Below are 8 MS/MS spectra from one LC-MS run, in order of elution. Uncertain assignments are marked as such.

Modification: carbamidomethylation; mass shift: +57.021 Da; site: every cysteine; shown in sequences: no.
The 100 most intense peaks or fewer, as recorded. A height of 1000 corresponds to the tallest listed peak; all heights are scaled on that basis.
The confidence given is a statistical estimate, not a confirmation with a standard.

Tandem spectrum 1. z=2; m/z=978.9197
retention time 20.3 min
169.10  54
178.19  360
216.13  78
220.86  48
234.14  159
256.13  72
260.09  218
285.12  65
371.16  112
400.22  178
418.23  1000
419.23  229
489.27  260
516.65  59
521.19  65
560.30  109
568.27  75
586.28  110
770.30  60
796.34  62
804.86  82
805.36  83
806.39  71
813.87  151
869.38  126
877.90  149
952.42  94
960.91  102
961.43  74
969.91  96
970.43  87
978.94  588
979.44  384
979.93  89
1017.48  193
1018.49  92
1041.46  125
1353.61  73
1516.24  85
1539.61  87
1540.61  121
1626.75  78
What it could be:
1. SDGAPASDSKPGSSEAAPSSK + an aluminium ion in place of three protons (+23.958 Da) (site open) (confidence 0.40)
Peak assignments: 169.10 = AP internal, 216.13 = y_2-H2O, 234.14 = y_2, 256.13 = PAS internal, 260.09 = b_3, 400.22 = y_4-H2O, 418.23 = y_4, 419.23 = y_4+i, 489.27 = y_5, 560.30 = y_6, 804.86 = y_17-H2O(2+), 805.36 = y_17-H2O(2+)+i, 869.38 = y_19-NH3(2+), 877.90 = y_19(2+), 969.91 = precursor-H2O(2+), 1017.48 = y_11, 1018.49 = y_11+i, 1539.61 = b_17, 1540.61 = b_17+i

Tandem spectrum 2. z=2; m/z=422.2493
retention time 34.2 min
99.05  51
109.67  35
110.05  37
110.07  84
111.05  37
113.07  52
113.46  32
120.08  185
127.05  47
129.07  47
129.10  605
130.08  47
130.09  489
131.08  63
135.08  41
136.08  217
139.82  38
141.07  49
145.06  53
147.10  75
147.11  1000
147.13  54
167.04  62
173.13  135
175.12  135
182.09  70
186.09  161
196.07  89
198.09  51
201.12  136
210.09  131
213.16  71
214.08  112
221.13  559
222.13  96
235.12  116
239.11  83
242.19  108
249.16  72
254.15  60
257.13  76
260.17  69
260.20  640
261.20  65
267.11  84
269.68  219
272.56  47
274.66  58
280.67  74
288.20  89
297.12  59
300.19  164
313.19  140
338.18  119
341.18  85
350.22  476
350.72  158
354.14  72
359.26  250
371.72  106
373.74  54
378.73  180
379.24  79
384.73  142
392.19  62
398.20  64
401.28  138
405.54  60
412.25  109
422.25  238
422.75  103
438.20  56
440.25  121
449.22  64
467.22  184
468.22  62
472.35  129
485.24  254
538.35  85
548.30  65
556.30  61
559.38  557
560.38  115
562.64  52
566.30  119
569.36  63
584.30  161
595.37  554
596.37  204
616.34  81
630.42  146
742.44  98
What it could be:
1. GSS(-18.01)ASLVLK (confidence 0.80)
2. GS(-18.01)SASLVLK (confidence 0.05)
Peak assignments, assuming the first: 113.07 = S(-18.01)A-CO internal, 127.05 = b_2-H2O, 129.10 = y_1-H2O, 130.09 = y_1-NH3, 141.07 = S(-18.01)A internal, 145.06 = b_2, 147.11 = y_1, 173.13 = SL-CO internal, 186.09 = a_3, 196.07 = b_3-H2O, 201.12 = SL internal, 213.16 = LV internal, 214.08 = b_3, 242.19 = y_2-H2O, 260.20 = y_2, 261.20 = y_2+i, 267.11 = b_4-H2O, 300.19 = SLV internal, 341.18 = S(-18.01)ASL internal, 350.22 = y_7(2+), 350.72 = y_7(2+)+i, 359.26 = y_3, 384.73 = y_8-H2O(2+), 467.22 = b_6-H2O, 468.22 = b_6-H2O+i, 472.35 = y_4, 485.24 = b_6, 559.38 = y_5, 560.38 = y_5+i, 584.30 = b_7, 630.42 = y_6

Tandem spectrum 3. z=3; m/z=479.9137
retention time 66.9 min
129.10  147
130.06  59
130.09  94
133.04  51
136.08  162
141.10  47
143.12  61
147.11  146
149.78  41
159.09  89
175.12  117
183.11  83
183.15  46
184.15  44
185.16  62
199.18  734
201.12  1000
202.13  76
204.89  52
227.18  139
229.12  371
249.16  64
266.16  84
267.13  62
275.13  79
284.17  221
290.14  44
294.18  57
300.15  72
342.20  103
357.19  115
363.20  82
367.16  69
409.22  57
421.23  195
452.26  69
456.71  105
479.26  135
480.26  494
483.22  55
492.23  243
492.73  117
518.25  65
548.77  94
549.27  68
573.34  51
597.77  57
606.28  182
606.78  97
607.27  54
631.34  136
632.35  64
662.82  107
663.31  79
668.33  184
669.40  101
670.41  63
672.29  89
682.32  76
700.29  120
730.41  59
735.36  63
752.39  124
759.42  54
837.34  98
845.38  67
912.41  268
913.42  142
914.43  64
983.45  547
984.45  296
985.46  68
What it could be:
1. LLDIACW(+31.99)IHHK (confidence 0.90)
Peak assignments: 129.10 = y_1-H2O, 130.09 = y_1-NH3, 133.04 = immonium C(cam), 147.11 = y_1, 159.09 = immonium W, 199.18 = a_2, 201.12 = LD-CO internal, 202.13 = LD-CO internal+i, 227.18 = b_2, 229.12 = LD internal, 266.16 = y_2-H2O, 284.17 = y_2, 300.15 = DIA internal, 342.20 = b_3, 421.23 = y_3, 456.71 = y_6(2+), 492.23 = y_7(2+), 548.77 = y_8(2+), 549.27 = y_8(2+)+i, 597.77 = y_9-NH3(2+), 606.28 = y_9(2+), 606.78 = y_9(2+)+i, 662.82 = y_10(2+), 668.33 = b_6-H2O, 735.36 = y_5-NH3, 752.39 = y_5, 912.41 = y_6, 913.42 = y_6+i, 983.45 = y_7, 984.45 = y_7+i, 985.46 = y_7+2i

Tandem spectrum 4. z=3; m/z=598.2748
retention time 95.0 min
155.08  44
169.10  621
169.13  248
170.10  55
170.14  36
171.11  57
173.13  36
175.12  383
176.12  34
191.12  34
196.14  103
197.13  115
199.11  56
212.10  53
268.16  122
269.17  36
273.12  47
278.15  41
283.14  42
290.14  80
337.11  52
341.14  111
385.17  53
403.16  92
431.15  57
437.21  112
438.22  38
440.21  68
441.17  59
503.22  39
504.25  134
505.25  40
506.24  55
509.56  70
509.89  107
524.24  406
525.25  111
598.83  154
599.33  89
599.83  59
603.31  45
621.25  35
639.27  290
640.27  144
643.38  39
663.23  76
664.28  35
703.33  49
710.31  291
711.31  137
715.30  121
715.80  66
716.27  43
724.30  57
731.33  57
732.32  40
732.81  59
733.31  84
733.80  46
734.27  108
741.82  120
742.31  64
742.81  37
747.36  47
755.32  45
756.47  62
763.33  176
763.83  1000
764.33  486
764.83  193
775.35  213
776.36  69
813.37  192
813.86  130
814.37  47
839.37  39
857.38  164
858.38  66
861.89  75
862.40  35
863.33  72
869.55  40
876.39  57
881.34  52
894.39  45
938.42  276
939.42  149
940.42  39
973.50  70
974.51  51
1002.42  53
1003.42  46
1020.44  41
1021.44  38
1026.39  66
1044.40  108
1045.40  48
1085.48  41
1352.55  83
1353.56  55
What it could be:
1. APVPTGEVYFADSFDR + a sodium ion in place of a proton (+21.982 Da) (site open) (confidence 0.90)
Peak assignments: 169.10 = b_2, 170.10 = b_2+i, 175.12 = y_1, 176.12 = y_1+i, 268.16 = b_3, 269.17 = b_3+i, 273.12 = y_2-NH3, 290.14 = y_2, 437.21 = y_3, 438.22 = y_3+i, 506.24 = y_4-H2O, 524.24 = y_4, 525.25 = y_4+i, 621.25 = y_5-H2O, 639.27 = y_5, 640.27 = y_5+i, 664.28 = y_11(2+), 710.31 = y_6, 711.31 = y_6+i, 763.33 = y_13(2+), 839.37 = y_7-H2O, 857.38 = y_7, 858.38 = y_7+i, 1002.42 = y_8-H2O, 1003.42 = y_8-H2O+i, 1020.44 = y_8, 1021.44 = y_8+i

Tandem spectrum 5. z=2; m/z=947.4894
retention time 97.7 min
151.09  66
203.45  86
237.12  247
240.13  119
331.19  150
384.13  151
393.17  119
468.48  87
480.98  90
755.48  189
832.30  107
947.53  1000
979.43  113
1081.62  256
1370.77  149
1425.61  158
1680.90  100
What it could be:
1. TYQMTSTPTQPIVIWK (confidence 0.85)
Peak assignments: 237.12 = a_2, 393.17 = b_3, 755.48 = y_6, 1081.62 = y_9, 1370.77 = y_12

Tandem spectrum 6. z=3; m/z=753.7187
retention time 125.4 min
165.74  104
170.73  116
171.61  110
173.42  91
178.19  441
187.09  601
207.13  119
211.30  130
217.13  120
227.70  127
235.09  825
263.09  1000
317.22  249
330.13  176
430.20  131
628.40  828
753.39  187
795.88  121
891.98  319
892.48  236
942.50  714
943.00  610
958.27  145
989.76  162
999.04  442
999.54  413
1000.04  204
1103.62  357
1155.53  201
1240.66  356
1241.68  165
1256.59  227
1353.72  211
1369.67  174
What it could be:
1. MMITSQDVLHSW(+31.99)AVPTLGLK (confidence 0.35)
Peak assignments: 235.09 = a_2, 263.09 = b_2, 317.22 = y_3, 430.20 = SQDV internal, 628.40 = y_6, 891.98 = y_16(2+), 892.48 = y_16(2+)+i, 942.50 = y_17(2+), 943.00 = y_17(2+)+i, 999.04 = y_18(2+), 999.54 = y_18(2+)+i, 1000.04 = y_18(2+)+2i, 1103.62 = y_10, 1240.66 = y_11

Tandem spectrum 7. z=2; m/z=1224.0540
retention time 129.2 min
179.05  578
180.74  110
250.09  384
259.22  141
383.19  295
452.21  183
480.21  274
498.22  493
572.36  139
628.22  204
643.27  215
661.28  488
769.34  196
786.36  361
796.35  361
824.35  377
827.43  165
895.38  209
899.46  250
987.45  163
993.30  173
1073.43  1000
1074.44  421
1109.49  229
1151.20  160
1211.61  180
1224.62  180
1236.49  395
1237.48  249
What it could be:
1. GVEVTDNALVNVYPVGEDYYAC (confidence 0.60)
Peak assignments: 179.05 = y_1, 250.09 = y_2, 383.19 = PVGE internal, 498.22 = PVGED internal, 661.28 = PVGEDY internal, 769.34 = b_8-NH3, 786.36 = b_8, 1073.43 = y_9, 1074.44 = y_9+i, 1236.49 = y_10

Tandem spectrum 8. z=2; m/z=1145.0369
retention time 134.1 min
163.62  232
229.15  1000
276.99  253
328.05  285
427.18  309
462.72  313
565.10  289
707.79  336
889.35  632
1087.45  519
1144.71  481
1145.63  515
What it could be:
1. CVEHAYEPTPDDVAISYLPL (confidence 0.60)
Peak assignments: 229.15 = y_2, 427.18 = PDDV internal, 707.79 = b_12(2+), 889.35 = b_7, 1087.45 = b_9

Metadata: Species: Homo sapiens. Recorded for this sample: material: retinal pigment epithelium, organelle-enriched fraction; clinical group: early AMD (Minnesota Grading System stage 2). Digestion of the proteins employed trypsin. The experiment used Orbitrap Fusion Lumos as its mass spectrometer.